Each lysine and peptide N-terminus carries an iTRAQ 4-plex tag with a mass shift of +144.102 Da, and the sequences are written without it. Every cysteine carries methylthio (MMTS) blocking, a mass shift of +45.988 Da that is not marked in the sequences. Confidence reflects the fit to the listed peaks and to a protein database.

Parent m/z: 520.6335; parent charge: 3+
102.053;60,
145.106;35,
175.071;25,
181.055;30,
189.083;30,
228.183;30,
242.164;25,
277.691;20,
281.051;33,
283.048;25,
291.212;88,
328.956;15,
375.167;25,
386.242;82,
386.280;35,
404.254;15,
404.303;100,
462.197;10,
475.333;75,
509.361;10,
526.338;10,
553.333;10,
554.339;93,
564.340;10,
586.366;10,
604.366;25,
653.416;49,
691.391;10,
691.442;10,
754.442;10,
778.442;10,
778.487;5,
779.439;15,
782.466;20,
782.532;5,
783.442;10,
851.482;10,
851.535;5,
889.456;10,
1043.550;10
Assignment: LQPAVESSEALK - very high
Formula: C63[13C]6H118N16[15N]2O22; Monoisotopic mass: 1558.8810 Da; Explained intensity: 49%; Observed mass: 1558.879 Da
Marked peaks: y2+ = 404.30 | b4+ = 554.34 | y1+ = 291.21 | y3+ = 475.33 | imm E = 102.05 | b5+ = 653.42 | int(SS) = 175.07 | b6+ = 782.47 | y4-H2O+ = 586.37 | y6+ = 778.44 | b7-H2O+ = 851.48

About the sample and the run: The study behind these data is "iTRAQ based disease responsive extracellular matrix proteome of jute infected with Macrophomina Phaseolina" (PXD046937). Sample species: Corchorus olitorius. Experimental condition: run type: fraction series; material: seedling extracellular matrix; extract: CaCl2-extracted cell wall proteins; itraq mix: uninfected control (114), Macrophomina phaseolina infected 24 h (115), 48 h (116), 96 h (117); fraction: SCX fraction 2. The digestion used trypsin. Which instrument? TripleTOF 6600.